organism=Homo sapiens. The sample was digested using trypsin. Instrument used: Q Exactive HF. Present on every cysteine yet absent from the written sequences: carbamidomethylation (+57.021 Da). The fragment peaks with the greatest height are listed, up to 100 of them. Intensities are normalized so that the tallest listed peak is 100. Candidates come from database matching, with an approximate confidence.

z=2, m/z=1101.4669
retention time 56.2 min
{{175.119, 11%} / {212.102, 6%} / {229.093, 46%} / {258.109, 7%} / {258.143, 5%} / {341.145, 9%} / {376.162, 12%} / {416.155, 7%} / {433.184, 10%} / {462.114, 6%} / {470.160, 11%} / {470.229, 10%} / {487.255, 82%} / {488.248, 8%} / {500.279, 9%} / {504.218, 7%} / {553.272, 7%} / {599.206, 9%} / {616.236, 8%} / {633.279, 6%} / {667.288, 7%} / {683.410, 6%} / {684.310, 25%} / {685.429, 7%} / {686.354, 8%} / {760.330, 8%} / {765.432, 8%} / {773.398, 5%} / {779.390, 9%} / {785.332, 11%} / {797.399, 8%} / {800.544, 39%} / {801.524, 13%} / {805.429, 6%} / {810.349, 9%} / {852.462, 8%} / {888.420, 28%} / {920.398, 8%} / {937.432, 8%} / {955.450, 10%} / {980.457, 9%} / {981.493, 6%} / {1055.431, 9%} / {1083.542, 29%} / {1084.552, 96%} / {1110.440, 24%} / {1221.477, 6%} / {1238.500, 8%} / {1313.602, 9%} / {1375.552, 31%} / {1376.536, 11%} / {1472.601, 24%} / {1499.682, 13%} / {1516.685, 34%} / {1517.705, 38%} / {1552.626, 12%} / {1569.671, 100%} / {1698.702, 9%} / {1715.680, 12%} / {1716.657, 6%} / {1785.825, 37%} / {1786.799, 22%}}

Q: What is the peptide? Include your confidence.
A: NNFGAEPPHQNGECYPNEK, probability 99%

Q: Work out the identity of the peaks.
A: 487.255 y4 | 810.349 y6 | 1110.440 y9 | 1238.500 y10 | 1375.552 y11 | 1472.601 y12 | 1569.671 y13 | 785.332 y13²⁺ | 1698.702 y14 | 229.093 b2 | 376.162 b3 | 433.184 b4 | 504.218 b5 | 1552.626 b14 | 1715.680 b15 | 258.143 y2-H2O | 470.229 y4-NH3 | 633.279 y5-NH3 | 1221.477 y10-NH3 | 416.155 b4-NH3 | 616.236 b6-NH3 | 212.102 PN internal | 258.109 GAE internal | 341.145 PNE internal

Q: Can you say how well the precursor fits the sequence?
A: Using the theoretical m/z of 1101.4689, one obtains an error of -1.8 ppm.

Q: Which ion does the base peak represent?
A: m/z 1569.671: y13, the last 13 residues (PPHQNGECYPNEK), charge 1+.

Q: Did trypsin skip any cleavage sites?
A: Zero.